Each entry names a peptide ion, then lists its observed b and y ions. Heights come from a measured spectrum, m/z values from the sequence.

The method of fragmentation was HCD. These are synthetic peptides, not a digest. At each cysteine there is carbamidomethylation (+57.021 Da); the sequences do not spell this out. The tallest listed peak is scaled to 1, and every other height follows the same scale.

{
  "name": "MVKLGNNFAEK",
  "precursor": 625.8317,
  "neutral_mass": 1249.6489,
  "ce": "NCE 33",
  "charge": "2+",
  "peak_list": [[147.113, 0.312, "y1"], [231.116, 0.235, "b2"], [276.155, 0.146, "y2"], [347.193, 0.170, "y3"], [359.211, 0.101, "b3"], [379.205, 0.018, "b7 2+"], [452.739, 0.013, "b8 2+"], [472.295, 0.247, "b4"], [494.261, 0.088, "y4"], [510.777, 0.894, "y9 2+"], [529.317, 0.020, "b5"], [560.311, 0.099, "y10 2+"], [608.304, 0.105, "y5"], [722.347, 0.100, "y6"], [757.403, 0.044, "b7"], [779.368, 1.000, "y7"], [892.452, 0.942, "y8"], [904.471, 0.023, "b8"], [975.508, 0.018, "b9"], [1020.547, 0.533, "y9"], [1104.551, 0.015, "b10"], [1119.616, 0.054, "y10"]]
}

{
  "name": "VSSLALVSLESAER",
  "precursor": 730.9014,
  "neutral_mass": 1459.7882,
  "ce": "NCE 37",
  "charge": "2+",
  "peak_list": [[175.119, 0.279, "y1"], [187.108, 0.118, "b2"], [274.140, 0.070, "b3"], [304.162, 0.037, "y2"], [375.199, 0.053, "y3"], [458.261, 0.089, "b5"], [462.231, 0.315, "y4"], [571.345, 0.036, "b6"], [591.273, 0.168, "y5"], [704.357, 0.189, "y6"], [791.389, 1.000, "y7"], [890.458, 0.871, "y8"], [1003.542, 0.708, "y9"], [1074.579, 0.576, "y10"], [1187.663, 0.074, "y11"], [1274.695, 0.094, "y12"], [1361.727, 0.055, "y13"]]
}

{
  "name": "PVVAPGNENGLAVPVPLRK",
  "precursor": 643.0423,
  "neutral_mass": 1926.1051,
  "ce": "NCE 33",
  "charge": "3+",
  "peak_list": [[147.113, 0.080, "y1"], [197.128, 0.352, "b2"], [257.179, 0.030, "y4 2+"], [296.197, 0.196, "b3"], [303.214, 0.007, "y2"], [355.240, 0.141, "y6 2+"], [367.234, 0.176, "b4"], [404.774, 0.028, "y7 2+"], [416.298, 0.008, "y3"], [464.287, 0.010, "b5"], [513.351, 0.297, "y4"], [521.308, 0.009, "b6"], [582.367, 0.021, "y11 2+"], [612.419, 0.037, "y5"], [635.351, 0.023, "b7"], [709.472, 1.000, "y6"], [732.420, 0.034, "y14 2+"], [764.394, 0.036, "b8"], [780.946, 0.241, "y15 2+"], [808.540, 0.104, "y7"], [865.999, 0.041, "y17 2+"], [878.437, 0.021, "b9"], [879.577, 0.177, "y8"], [935.458, 0.194, "b10"], [992.661, 0.017, "y9"], [1048.542, 0.037, "b11"], [1119.579, 0.079, "b12"], [1163.726, 0.016, "y11"]]
}

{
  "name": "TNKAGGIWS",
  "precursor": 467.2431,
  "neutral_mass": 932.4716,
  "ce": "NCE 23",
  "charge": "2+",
  "peak_list": [[106.050, 0.036, "y1"], [216.098, 0.135, "b2"], [292.129, 0.478, "y2"], [321.682, 0.015, "b7 2+"], [344.193, 0.047, "b3"], [405.213, 0.007, "y3"], [414.722, 0.369, "b8 2+"], [415.230, 0.189, "b4"], [416.719, 0.007, "y8 2+"], [462.235, 0.005, "y4"], [472.251, 0.028, "b5"], [519.256, 0.012, "y5"], [529.273, 0.033, "b6"], [590.293, 0.033, "y6"], [642.357, 1.000, "b7"], [718.388, 0.213, "y7"], [828.436, 0.148, "b8"], [832.431, 0.065, "y8"]]
}

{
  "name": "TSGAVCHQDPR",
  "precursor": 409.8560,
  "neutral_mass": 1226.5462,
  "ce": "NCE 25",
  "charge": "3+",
  "peak_list": [[175.119, 0.086, "y1"], [189.087, 0.166, "b2"], [272.172, 1.000, "y2"], [406.677, 0.020, "y6 2+"], [456.211, 0.024, "y7 2+"], [478.698, 0.031, "b9 2+"], [491.730, 0.018, "y8 2+"], [520.241, 0.209, "y9 2+"], [563.757, 0.139, "y10 2+"], [652.316, 0.025, "y5"]]
}

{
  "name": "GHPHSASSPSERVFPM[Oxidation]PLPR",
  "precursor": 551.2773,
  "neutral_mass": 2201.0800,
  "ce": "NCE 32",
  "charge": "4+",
  "peak_list": [[175.119, 0.047, "y1"], [195.088, 0.570, "b2"], [215.103, 0.043, "b4 2+"], [241.658, 0.056, "y4 2+"], [258.619, 0.145, "b5 2+"], [272.172, 0.152, "y2"], [292.140, 0.015, "b3"], [294.138, 0.196, "b6 2+"], [337.654, 0.123, "b7 2+"], [363.702, 0.120, "y6 2+"], [381.170, 0.087, "b8 2+"], [385.256, 0.025, "y3"], [429.199, 0.090, "b4"], [429.696, 0.023, "b9 2+"], [443.881, 0.062, "b13 3+"], [481.259, 0.204, "y12 3+"], [482.309, 1.000, "y4"], [486.770, 0.013, "y8 2+"], [492.904, 0.127, "b14 3+"], [516.231, 0.047, "b5"], [525.255, 0.021, "b15 3+"], [564.821, 0.045, "y9 2+"], [587.268, 0.058, "b6"], [615.784, 0.011, "b12 2+"], [629.342, 0.080, "y10 2+"], [629.344, 0.080, "y5"], [637.656, 0.092, "y17 3+"], [665.318, 0.118, "b13 2+"], [670.007, 0.093, "y18 3+"], [672.858, 0.261, "y11 2+"], [674.300, 0.042, "b7"], [721.385, 0.775, "y12 2+"], [726.397, 0.083, "y6"], [738.853, 0.453, "b14 2+"], [761.333, 0.068, "b8"], [764.901, 0.127, "y13 2+"], [808.417, 0.256, "y14 2+"], [843.935, 0.044, "y15 2+"], [860.897, 0.035, "b16 2+"], [873.465, 0.013, "y7"], [887.451, 0.143, "y16 2+"]]
}

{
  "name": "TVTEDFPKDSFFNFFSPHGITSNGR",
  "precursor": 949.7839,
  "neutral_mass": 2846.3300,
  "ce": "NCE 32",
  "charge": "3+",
  "peak_list": [[175.119, 0.094, "y1"], [201.123, 0.393, "b2"], [232.140, 0.044, "y2"], [302.171, 0.121, "b3"], [346.183, 0.031, "y3"], [421.217, 0.422, "y8 2+"], [431.214, 0.033, "b4"], [433.215, 0.111, "y4"], [469.744, 0.291, "y9 2+"], [513.260, 0.101, "y10 2+"], [534.263, 0.282, "y5"], [546.241, 0.137, "b5"], [586.794, 0.061, "y11 2+"], [647.347, 0.135, "y6"], [660.328, 0.069, "y12 2+"], [693.309, 0.038, "b6"], [704.369, 0.635, "y7"], [717.350, 0.047, "y13 2+"], [764.851, 0.028, "b13 2+"], [790.884, 0.037, "y14 2+"], [838.386, 0.064, "b14 2+"], [841.427, 0.234, "y8"], [864.418, 0.028, "y15 2+"], [907.934, 0.055, "y16 2+"], [918.457, 0.025, "b8"], [938.480, 1.000, "y9"], [965.448, 0.075, "y17 2+"], [1025.512, 0.507, "y10"], [1029.495, 0.051, "y18 2+"], [1033.484, 0.039, "b9"], [1078.021, 0.312, "y19 2+"], [1120.516, 0.037, "b10"], [1151.556, 0.089, "y20 2+"], [1157.544, 0.021, "b20 2+"], [1172.581, 0.338, "y11"], [1209.069, 0.044, "y21 2+"], [1267.584, 0.058, "b11"], [1273.590, 0.036, "y22 2+"], [1319.649, 0.109, "y12"], [1324.114, 0.081, "y23 2+"], [1414.652, 0.038, "b12"], [1433.692, 0.081, "y13"], [1528.695, 0.057, "b13"], [1580.760, 0.043, "y14"], [1909.864, 0.016, "b16"]]
}

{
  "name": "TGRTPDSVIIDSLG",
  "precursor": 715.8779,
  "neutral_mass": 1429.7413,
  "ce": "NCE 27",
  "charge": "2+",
  "peak_list": [[189.123, 0.214, "y2"], [276.155, 0.088, "y3"], [315.178, 0.027, "b3"], [391.182, 0.070, "y4"], [407.706, 0.287, "b8 2+"], [416.225, 0.042, "b4"], [464.248, 0.628, "b9 2+"], [504.266, 0.075, "y5"], [520.790, 0.311, "b10 2+"], [578.304, 0.320, "b11 2+"], [617.350, 0.034, "y6"], [621.820, 0.381, "b12 2+"], [628.305, 0.095, "b6"], [678.362, 0.028, "b13 2+"], [814.405, 0.711, "b8"], [927.489, 1.000, "b9"], [1040.573, 0.355, "b10"], [1155.600, 0.214, "b11"], [1242.632, 0.243, "b12"]]
}

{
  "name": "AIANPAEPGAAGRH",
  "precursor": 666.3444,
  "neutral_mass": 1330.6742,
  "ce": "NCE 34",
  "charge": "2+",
  "peak_list": [[156.077, 0.052, "y1"], [185.128, 0.356, "b2"], [256.166, 0.170, "b3"], [312.178, 0.008, "y2"], [333.178, 0.067, "y7 2+"], [370.208, 0.073, "b4"], [397.699, 0.014, "y8 2+"], [433.217, 0.008, "y9 2+"], [440.236, 0.041, "y4"], [467.261, 0.017, "b5"], [481.744, 0.196, "y10 2+"], [511.274, 0.033, "y5"], [538.298, 0.017, "b6"], [538.765, 0.029, "y11 2+"], [568.295, 0.049, "y6"], [574.284, 0.010, "y12 2+"], [665.348, 1.000, "y7"], [667.341, 0.018, "b7"], [794.390, 0.137, "y8"], [865.427, 0.091, "y9"], [962.480, 0.471, "y10"], [963.489, 0.138, "b11"], [1076.523, 0.048, "y11"], [1147.560, 0.061, "y12"], [1176.612, 0.008, "b13"]]
}

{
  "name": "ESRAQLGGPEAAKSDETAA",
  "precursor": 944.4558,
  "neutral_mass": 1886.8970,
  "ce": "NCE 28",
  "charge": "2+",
  "peak_list": [[262.140, 0.057, "y3"], [373.183, 0.120, "b3"], [444.220, 0.082, "b4"], [513.254, 0.070, "b10 2+"], [548.773, 0.097, "b11 2+"], [572.279, 0.265, "b5"], [584.291, 0.045, "b12 2+"], [593.241, 0.051, "y6"], [685.363, 0.482, "b6"], [691.855, 0.332, "b14 2+"], [721.336, 0.433, "y7"], [742.384, 0.256, "b7"], [749.368, 1.000, "b15 2+"], [792.373, 0.269, "y8"], [799.406, 0.350, "b8"], [813.890, 0.821, "b16 2+"], [836.418, 0.055, "y17 2+"], [863.411, 0.183, "y9"], [864.413, 0.565, "b17 2+"], [879.935, 0.409, "y18 2+"], [899.932, 0.960, "b18 2+"], [1025.501, 0.497, "b10"], [1089.506, 0.093, "y11"], [1096.538, 0.486, "b11"], [1146.527, 0.106, "y12"], [1167.575, 0.797, "b12"], [1203.549, 0.168, "y13"], [1295.670, 0.274, "b13"], [1316.633, 0.071, "y14"]]
}

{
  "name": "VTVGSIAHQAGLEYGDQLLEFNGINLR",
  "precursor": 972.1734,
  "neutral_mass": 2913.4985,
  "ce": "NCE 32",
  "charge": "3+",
  "peak_list": [[175.119, 0.215, "y1"], [201.123, 0.282, "b2"], [288.203, 0.111, "y2"], [300.192, 0.104, "b3"], [357.213, 0.038, "b4"], [402.246, 0.261, "y3"], [515.330, 0.075, "y4"], [567.817, 0.042, "b12 2+"], [572.352, 0.364, "y5"], [632.338, 0.146, "b13 2+"], [686.394, 0.451, "y6"], [713.870, 0.023, "b14 2+"], [765.425, 0.085, "b8"], [799.894, 0.060, "b16 2+"], [833.463, 0.807, "y7"], [863.923, 0.067, "b17 2+"], [893.484, 0.166, "b9"], [920.465, 0.113, "b18 2+"], [962.505, 0.965, "y8"], [964.521, 0.402, "b10"], [1021.543, 0.151, "b11"], [1075.589, 1.000, "y9"], [1134.627, 0.251, "b12"], [1188.674, 0.249, "y10"], [1263.669, 0.461, "b13"], [1316.732, 0.079, "y11"], [1426.733, 0.134, "b14"], [1431.759, 0.057, "y12"], [1483.754, 0.050, "b15"], [1488.781, 0.117, "y13"], [1598.781, 0.103, "b16"], [1651.844, 0.053, "y14"], [1726.839, 0.060, "b17"], [1780.886, 0.026, "y15"], [1839.924, 0.036, "b18"]]
}

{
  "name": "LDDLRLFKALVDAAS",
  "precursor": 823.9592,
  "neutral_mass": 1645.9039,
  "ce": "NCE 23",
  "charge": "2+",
  "peak_list": [[177.087, 0.014, "y2"], [229.118, 0.016, "b2"], [344.145, 0.018, "b3"], [363.151, 0.053, "y4"], [462.219, 0.082, "y5"], [536.811, 0.027, "b9 2+"], [575.304, 0.060, "y6"], [593.353, 0.034, "b10 2+"], [613.330, 0.030, "b5"], [642.887, 0.222, "b11 2+"], [646.341, 0.060, "y7"], [652.390, 0.458, "y12 2+"], [700.401, 0.573, "b12 2+"], [709.904, 0.332, "y13 2+"], [726.414, 0.034, "b6"], [735.919, 0.490, "b13 2+"], [767.417, 0.047, "y14 2+"], [771.438, 1.000, "b14 2+"], [774.436, 0.042, "y8"], [873.483, 0.161, "b7"], [1001.578, 0.102, "b8"], [1072.615, 0.077, "b9"], [1185.699, 0.093, "b10"], [1284.767, 0.060, "b11"]]
}